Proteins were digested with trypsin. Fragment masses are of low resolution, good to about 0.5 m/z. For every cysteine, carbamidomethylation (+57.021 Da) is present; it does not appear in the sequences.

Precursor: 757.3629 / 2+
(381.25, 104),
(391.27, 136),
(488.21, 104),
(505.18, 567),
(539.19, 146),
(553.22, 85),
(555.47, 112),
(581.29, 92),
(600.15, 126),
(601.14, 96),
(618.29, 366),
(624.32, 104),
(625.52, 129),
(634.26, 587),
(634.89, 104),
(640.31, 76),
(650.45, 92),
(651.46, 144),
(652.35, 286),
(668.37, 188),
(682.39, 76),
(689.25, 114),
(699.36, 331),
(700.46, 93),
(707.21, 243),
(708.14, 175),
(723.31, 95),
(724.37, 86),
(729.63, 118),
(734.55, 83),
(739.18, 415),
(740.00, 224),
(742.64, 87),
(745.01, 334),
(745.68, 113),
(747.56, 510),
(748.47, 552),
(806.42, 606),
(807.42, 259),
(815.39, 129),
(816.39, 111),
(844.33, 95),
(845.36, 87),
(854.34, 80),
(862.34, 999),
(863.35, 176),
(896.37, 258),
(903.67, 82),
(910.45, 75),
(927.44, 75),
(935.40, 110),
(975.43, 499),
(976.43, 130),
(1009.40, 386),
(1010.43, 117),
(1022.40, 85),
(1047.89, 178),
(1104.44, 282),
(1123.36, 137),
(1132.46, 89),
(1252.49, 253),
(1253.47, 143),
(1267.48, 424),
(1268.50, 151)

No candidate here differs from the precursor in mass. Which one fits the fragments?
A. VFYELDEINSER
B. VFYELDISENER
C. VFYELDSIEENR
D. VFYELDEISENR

Answer: A, VFYELDEINSER. Match counts for b and y ions: 17 for A, 11 for B, 12 for C and 15 for D.

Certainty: near certain
Ion assignments:
- y7, 862.34
- b5-H2O or y10^2+, 634.26
- y4, 505.18
- p-H2O^2+, 748.47
- y8, 975.43
- y10, 1267.48
- b8, 1009.40
- y5, 618.29
- b5, 652.35
- y9, 1104.44
- b7, 896.37
- y7 13C, 863.35
- y10 13C, 1268.50
- b4, 539.19
- b9, 1123.36
- y3, 391.27
- y8 13C, 976.43
- b8 13C, 1010.43
- a5, 624.32
- y4-NH3 or y8^2+, 488.21
- y7-H2O, 844.33